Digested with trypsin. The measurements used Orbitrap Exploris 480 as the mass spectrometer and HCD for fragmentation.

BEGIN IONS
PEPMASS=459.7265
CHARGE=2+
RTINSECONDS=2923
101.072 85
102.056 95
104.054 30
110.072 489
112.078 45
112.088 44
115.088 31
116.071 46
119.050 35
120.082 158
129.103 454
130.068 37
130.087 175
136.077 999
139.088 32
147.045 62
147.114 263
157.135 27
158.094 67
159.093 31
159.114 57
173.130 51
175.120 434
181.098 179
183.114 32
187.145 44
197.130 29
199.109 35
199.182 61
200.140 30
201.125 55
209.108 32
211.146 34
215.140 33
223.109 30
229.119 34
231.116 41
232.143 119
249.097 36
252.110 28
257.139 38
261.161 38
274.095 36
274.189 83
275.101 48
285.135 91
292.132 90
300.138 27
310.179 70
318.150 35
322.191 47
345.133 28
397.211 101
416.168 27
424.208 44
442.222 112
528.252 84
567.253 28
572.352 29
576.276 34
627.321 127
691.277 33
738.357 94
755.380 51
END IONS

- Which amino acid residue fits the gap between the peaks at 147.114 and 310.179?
  The separation is 163.065, consistent with tyrosine (Y) at residue mass 163.063.

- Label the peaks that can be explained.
  immonium Q (101.072); immonium M (104.054); y(1)-H2O (129.103); y(1)-NH3 (130.087); immonium Y (136.077); y(1) (147.114); b(2)-NH3 (275.101); b(2) (292.132); internal VMS-H2O (300.138); y(2) (310.179); internal VMS (318.150); y(3) (397.211); y(4) (528.252); y(5) (627.321); y(6)-NH3 (738.357); y(6) (755.380)

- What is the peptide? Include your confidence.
  - YQVMSYK | 99%

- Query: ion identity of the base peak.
  What appears at m/z 136.077 is immonium Y, namely the immonium ion of tyrosine.

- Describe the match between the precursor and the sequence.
  Theoretical m/z = 459.7231, thus error = +7.3 ppm.

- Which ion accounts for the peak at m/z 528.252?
  mz=528.252; ion=y(4); description=the last 4 residues (MSYK), charge 1+

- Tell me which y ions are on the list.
  y1, y2, y3, y4, y5 and y6.